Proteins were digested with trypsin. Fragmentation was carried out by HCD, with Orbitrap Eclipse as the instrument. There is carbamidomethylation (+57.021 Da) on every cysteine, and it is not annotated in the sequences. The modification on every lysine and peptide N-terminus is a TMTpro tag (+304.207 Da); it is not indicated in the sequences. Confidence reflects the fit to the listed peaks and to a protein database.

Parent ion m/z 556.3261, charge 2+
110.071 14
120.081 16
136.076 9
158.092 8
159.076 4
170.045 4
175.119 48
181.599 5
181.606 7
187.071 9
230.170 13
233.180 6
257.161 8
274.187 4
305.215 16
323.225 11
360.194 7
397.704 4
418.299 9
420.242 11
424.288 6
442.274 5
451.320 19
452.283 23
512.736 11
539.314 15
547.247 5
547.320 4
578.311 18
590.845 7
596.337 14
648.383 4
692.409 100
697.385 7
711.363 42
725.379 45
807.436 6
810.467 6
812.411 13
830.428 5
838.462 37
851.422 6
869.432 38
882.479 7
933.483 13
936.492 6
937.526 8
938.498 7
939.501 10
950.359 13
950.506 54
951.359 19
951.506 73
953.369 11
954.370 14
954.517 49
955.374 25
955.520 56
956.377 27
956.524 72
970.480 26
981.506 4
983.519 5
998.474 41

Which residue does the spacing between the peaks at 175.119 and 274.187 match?
gap=99.068; residue=valine (V); residue mass=99.068

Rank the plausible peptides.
{"DGTFLVR": "85%"}

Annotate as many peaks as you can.
120.081: imm(F)
158.092: y1-NH3
175.119: y1
257.161: y2-NH3
274.187: y2
305.215: whole tag
420.242: b1
547.320: prec-H2O^2+
578.311: b3
692.409: y6
697.385: a4
725.379: b4
810.467: a5
838.462: b5
937.526: b6

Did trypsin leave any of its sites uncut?
Missed cleavages: none.

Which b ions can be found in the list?
b1, b3, b4, b5 and b6.

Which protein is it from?
Phosphatidylinositol 3-kinase regulatory subunit gamma (Pik3r3, Q64143), residues 84 to 90; number of other genes with the same peptide: 9.